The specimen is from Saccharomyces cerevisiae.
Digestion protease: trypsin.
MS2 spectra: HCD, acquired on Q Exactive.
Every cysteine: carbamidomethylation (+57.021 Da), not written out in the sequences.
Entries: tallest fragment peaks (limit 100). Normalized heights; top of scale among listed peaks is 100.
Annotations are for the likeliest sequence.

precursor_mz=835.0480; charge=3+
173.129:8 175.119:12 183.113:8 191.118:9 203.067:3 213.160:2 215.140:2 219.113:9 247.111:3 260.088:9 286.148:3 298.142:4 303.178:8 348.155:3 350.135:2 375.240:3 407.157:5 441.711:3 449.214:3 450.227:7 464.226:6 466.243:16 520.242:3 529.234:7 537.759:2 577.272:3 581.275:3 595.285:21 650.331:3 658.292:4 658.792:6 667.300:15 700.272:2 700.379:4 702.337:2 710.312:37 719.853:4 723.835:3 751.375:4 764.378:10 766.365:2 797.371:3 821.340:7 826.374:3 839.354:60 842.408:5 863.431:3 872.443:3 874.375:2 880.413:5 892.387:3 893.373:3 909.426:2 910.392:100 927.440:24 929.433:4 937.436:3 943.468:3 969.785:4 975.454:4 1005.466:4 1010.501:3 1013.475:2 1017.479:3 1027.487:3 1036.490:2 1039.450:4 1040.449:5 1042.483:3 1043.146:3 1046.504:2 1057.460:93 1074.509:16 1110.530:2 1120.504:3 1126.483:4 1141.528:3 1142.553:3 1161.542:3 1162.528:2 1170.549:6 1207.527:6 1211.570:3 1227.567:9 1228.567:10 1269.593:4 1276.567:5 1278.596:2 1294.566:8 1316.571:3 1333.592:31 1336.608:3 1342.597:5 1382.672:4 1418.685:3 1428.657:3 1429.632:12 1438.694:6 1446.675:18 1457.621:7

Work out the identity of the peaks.
  175.119 y1
  191.118 int FA-CO
  203.067 int SD
  219.113 int FA
  260.088 int SDG
  286.148 y2-NH3
  303.178 y2
  348.155 int FAE
  350.135 int FSD
  375.240 b3
  407.157 int FSDG
  449.214 y3-NH3
  464.226 b7++
  466.243 y3
  529.234 y8++
  537.759 b8++
  577.272 y4-H2O
  581.275 b9++
  595.285 y4
  650.331 b5
  658.292 b11-H2O++
  658.792 b11-NH3++
  667.300 b11++
  700.379 b6-CH4SO
  710.312 y5
  723.835 b12++
  764.378 b6
  797.371 b13++
  821.340 y6-H2O
  839.354 y6
  892.387 y7-H2O
  893.373 y7-NH3
  909.426 b7-H2O
  910.392 y7
  927.440 b7
  1039.450 y8-H2O
  1040.449 y8-H2O M+1
  1057.460 y8
  1074.509 b8
  1161.542 b9
  1170.549 y9
  1227.567 y10
  1228.567 y10 M+1
  1269.593 b11-CH4SO
  1276.567 b10
  1316.571 b11-NH3
  1333.592 b11
  1342.597 y11
  1382.672 b12-CH4SO
  1418.685 a12
  1428.657 b12-H2O
  1429.632 y12
  1446.675 b12

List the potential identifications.
- KVFQM(+15.99)NYFSDGLFAEDEYQR | near certain, 99%

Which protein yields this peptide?
RNA polymerase-associated protein RTF1 (RTF1, P53064), residues 321 to 340.

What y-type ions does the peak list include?
y1, y2, y3, y4, y5, y6, y7, y8, y9, y10, y11 and y12.

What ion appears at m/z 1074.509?
The peak at m/z 1074.509 is the ion b8, which here means the first 8 residues (KVFQMNYF), charge 1+.